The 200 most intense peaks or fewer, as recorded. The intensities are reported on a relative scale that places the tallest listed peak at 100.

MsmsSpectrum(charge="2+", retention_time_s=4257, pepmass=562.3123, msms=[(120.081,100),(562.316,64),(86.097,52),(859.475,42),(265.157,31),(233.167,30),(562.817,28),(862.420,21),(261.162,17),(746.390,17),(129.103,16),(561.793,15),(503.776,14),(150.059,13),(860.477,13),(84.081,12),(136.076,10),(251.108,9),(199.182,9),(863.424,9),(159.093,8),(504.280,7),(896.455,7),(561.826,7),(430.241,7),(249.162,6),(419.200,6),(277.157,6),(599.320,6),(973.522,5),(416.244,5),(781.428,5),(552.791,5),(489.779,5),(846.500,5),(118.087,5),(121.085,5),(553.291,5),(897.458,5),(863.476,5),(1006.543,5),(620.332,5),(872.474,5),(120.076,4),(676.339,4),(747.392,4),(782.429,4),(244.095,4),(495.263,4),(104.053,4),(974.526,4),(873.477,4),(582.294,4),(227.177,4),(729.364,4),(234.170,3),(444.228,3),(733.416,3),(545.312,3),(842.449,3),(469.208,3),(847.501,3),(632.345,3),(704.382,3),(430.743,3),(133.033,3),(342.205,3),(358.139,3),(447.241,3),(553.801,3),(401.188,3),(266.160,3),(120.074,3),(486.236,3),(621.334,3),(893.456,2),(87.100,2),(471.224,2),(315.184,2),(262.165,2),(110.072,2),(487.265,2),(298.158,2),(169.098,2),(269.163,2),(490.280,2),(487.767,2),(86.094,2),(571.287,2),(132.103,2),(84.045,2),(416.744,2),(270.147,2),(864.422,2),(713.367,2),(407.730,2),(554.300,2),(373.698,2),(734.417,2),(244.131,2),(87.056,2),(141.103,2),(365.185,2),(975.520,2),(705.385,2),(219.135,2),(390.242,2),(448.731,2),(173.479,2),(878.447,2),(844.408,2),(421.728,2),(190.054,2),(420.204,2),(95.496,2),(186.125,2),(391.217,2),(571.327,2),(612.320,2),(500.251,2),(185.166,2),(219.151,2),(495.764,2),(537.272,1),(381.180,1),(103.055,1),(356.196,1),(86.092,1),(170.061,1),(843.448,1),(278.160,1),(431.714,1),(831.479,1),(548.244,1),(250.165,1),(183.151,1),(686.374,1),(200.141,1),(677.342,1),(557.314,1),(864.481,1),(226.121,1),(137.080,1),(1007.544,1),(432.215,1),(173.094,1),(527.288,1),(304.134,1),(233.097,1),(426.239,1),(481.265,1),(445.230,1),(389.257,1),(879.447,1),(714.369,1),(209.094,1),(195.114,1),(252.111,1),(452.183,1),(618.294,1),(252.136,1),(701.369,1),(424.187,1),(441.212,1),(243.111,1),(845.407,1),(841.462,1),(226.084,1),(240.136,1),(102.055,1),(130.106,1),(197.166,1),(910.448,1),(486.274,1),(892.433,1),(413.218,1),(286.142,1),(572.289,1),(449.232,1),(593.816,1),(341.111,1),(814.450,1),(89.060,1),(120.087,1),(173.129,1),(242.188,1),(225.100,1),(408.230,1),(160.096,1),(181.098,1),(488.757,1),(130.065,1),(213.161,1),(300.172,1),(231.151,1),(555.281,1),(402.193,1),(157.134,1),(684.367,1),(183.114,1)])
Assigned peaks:
118.087	y1 +V
265.157	y2 +F
863.476	y7
261.162	b2 +FL
389.257	b3 +K
632.345	b5 +DQ
746.390	b6 +N
373.698	b6²⁺
859.475	b7 +I
430.241	b7²⁺
1006.543	b8 +F
503.776	b8²⁺
486.274	b4-H2O
244.131	b4-NH3²⁺
729.364	b6-NH3
365.185	b6-NH3²⁺
841.462	b7-H2O
842.449	b7-NH3
421.728	b7-NH3²⁺
495.263	b8-NH3²⁺
233.167	a2
831.479	a7
553.801	prec-NH3²⁺
562.316	prec²⁺
242.188	int(LK)
243.111	int(QN)
244.095	int(DQ)
356.196	int(QNI)
358.139	int(DQN)
471.224	int(DQNI)
486.236	int(KDQN)
84.045	Q-NH3 immonium
84.081	K-NH3 immonium
86.097	L/I immonium
87.056	N immonium
120.081	F immonium
87.100	L/I immonium+i
121.085	F immonium+i
234.170	a2+i
262.165	b2+i
266.160	y2+i
430.743	b7²⁺+i
495.764	b8-NH3²⁺+i
504.280	b8²⁺+i
554.300	prec-NH3²⁺+i
562.817	prec²⁺+i
747.392	b6+i
843.448	b7-NH3+i
860.477	b7+i
864.481	y7+i
1007.544	b8+i
Candidates:
- FLKDQNIFV (confident)
Mods: none
Backbone bonds with an ion: 6 of 8
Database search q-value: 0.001
Organism: Homo sapiens
Measured neutral mass: 1122.610 Da
Further peaks fit a co-eluting peptide: FLWKEPATM [z=2] - y1 150.059, y2 251.108, y4 419.200, b3 447.241, y5 548.244, y6 676.339, b5 704.382, y7 862.420, b7 872.474, b8 973.522

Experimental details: Organism(s): Homo sapiens. Recorded for this sample: run type: fraction series; strain: SK-N-MC expressing HLA-A*02:01; material: cells; health: Ewing sarcoma; treatment: interferon gamma; dose: 100 IU/mL; time: 24 h; extract: HLA class I peptides (bb7.2 immunoprecipitation); fraction: 4. Keep in mind that nobody digested this sample with a protease before measuring it. Setup: Orbitrap Fusion, HCD.